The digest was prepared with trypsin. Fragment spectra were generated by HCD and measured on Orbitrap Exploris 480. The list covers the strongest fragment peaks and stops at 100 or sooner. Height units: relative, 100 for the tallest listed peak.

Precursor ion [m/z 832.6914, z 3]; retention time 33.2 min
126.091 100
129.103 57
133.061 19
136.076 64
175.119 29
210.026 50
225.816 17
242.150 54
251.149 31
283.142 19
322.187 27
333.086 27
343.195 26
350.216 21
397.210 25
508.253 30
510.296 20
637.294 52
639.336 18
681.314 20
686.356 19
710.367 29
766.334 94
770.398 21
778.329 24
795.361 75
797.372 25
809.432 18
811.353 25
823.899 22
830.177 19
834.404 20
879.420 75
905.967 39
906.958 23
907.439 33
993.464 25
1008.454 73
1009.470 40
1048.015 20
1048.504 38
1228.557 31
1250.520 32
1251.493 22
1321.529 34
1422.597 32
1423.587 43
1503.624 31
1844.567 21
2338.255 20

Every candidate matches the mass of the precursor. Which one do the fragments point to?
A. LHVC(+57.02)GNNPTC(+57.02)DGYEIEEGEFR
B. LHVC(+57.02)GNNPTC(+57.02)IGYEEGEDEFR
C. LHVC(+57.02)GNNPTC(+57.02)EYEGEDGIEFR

Answer: A, LHVC(+57.02)GNNPTC(+57.02)DGYEIEEGEFR.

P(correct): 0.99
Assignments: 136.076 is Y immonium; 175.119 is y(1); 251.149 is b(2); 322.187 is y(2); 333.086 is internal-C(+57.02)DG; 350.216 is b(3); 508.253 is y(4); 637.294 is y(5); 681.314 is b(6); 766.334 is y(6); 778.329 is b(7)-NH3; 795.361 is b(7); 879.420 is y(7); 993.464 is b(9); 1008.454 is y(8); 1228.557 is y(10); 1250.520 is b(11)-H2O; 1251.493 is b(11)-NH3; 1503.624 is y(12)